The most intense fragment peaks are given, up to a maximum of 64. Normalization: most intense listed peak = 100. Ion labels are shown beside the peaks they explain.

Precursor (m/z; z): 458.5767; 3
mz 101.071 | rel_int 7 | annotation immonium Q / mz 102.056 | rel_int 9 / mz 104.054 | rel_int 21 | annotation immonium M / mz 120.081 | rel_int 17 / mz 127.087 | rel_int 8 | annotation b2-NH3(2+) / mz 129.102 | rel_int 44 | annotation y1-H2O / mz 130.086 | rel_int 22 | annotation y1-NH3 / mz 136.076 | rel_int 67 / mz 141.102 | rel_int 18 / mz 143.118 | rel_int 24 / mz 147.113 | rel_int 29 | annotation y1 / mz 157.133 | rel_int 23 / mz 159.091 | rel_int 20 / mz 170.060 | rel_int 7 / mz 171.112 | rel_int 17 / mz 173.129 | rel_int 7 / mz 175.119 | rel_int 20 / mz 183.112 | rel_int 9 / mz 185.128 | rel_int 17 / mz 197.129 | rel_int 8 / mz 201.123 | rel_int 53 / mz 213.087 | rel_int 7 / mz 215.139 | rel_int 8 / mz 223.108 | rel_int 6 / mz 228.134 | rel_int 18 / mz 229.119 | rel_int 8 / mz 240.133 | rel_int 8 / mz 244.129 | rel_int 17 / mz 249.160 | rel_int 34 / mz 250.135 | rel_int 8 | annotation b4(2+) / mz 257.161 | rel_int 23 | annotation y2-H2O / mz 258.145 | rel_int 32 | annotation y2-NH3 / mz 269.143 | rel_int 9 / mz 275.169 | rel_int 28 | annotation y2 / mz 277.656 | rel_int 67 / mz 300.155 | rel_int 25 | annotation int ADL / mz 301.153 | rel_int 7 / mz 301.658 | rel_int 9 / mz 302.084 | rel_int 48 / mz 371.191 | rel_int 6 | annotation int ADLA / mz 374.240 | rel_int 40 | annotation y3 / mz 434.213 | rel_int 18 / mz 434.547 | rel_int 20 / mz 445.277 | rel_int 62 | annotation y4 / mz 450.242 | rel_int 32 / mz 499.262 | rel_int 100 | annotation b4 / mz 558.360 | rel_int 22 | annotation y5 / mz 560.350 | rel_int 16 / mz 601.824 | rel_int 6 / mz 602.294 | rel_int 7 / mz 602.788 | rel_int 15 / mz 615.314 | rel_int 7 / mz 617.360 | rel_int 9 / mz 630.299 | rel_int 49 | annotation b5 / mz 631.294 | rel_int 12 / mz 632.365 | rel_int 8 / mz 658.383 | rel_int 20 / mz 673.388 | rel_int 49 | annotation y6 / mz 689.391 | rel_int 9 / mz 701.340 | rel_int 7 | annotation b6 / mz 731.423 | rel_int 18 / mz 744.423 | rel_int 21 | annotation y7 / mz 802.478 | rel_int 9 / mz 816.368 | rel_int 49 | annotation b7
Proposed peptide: LRNDMADLAVQK - 0.99
Chemical formula: C57H100N18O19S
Calculated monoisotopic mass: 1372.7133 Da
Matched intensity: 46%
Backbone bonds with an ion: 8 of 11
Protein match: NlpC/P60 domain-containing protein (BSQ49_02730, A0A3S6QSG0)
Taxon: Liquorilactobacillus hordei
Precursor neutral mass: 1372.708 Da
Stretches of unproven order: L1-D4

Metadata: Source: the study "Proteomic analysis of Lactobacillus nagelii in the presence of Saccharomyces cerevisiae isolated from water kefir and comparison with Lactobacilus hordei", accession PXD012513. Digestion was done with trypsin. Spectra were acquired by HCD fragmentation; the instrument was Q Exactive HF.